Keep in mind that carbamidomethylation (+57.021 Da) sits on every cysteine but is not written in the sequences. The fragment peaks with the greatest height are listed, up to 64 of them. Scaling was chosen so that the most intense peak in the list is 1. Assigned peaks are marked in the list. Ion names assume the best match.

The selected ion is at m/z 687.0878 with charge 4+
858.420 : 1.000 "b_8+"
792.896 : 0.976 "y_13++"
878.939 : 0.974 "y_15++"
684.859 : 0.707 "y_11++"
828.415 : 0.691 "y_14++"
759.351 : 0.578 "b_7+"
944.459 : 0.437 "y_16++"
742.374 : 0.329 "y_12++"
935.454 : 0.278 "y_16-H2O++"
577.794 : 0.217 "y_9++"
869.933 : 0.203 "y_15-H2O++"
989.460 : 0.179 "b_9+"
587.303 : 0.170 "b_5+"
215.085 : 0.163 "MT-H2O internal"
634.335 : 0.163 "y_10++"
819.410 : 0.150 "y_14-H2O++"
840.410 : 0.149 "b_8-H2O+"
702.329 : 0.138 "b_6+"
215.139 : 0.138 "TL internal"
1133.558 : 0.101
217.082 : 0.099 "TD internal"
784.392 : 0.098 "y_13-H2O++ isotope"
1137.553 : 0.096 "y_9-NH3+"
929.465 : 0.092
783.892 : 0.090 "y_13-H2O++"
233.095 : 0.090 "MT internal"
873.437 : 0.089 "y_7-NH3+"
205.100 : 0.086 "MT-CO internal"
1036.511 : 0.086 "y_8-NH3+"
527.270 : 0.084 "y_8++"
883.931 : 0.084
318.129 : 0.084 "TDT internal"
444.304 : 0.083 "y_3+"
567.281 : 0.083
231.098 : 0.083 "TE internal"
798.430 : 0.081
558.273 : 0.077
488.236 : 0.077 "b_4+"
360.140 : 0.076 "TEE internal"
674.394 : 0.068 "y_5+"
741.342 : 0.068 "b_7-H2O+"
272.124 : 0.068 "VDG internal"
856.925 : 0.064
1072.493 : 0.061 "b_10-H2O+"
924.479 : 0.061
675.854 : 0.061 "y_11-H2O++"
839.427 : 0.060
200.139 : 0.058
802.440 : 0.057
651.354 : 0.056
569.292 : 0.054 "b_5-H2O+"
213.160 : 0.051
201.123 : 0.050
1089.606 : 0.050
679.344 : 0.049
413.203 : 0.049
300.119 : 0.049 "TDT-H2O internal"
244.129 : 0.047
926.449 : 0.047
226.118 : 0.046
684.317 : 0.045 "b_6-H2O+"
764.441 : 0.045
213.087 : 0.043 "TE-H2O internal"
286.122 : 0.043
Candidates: {"KTEEVDGVMTATDTLTYSETEIRR": "99%"}
Error: +1.7 ppm | Matched intensity: 87% | Precursor neutral mass: 2744.322 Da | Order not fixed by the main ion series: K1-E4, Y17-E19, T20-E21, I22-R24

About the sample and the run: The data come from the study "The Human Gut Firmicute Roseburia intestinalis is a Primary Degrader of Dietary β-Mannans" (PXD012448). Sample from Roseburia intestinalis L1-82. Proteolysis: trypsin. Run on Q Exactive, fragmented with HCD.